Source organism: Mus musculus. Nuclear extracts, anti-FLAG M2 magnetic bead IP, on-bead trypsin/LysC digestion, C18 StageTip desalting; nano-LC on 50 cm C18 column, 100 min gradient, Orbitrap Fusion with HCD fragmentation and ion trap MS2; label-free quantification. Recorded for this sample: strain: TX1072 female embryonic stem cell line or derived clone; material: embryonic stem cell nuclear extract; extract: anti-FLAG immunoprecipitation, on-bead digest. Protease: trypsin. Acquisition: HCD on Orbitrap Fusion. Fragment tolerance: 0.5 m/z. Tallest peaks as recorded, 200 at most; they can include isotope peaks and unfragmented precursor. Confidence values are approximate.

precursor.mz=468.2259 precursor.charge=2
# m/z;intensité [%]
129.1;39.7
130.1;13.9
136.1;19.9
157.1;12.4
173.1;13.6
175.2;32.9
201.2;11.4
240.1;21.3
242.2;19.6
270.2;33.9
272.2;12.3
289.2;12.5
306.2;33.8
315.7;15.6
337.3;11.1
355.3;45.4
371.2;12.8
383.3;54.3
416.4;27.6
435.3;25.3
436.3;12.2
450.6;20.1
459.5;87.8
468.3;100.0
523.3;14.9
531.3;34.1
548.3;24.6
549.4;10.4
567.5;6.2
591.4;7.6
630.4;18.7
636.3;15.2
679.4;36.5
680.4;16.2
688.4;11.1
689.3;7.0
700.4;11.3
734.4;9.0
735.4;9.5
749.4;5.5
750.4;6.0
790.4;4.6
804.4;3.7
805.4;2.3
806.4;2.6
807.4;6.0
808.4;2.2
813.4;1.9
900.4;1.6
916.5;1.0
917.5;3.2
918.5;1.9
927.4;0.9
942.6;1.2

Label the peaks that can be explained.
459.5  parent-18^2
679.4  y5
531.3  y4-17
306.2  y2
175.2  y1
435.3  y3
548.3  y4
240.1  b2-17
630.4  b5
680.4  y5 13C
371.2  b3-17
289.2  y2-17
157.1  y1-18
549.4  y4 13C
807.4  y6
790.4  y6-17
808.4  y6 13C

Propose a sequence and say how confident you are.
QQMLEMR
Match confidence: 99%

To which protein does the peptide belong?
Protein MCM10 homolog (Mcm10, Q0VBD2), residues 579 to 585.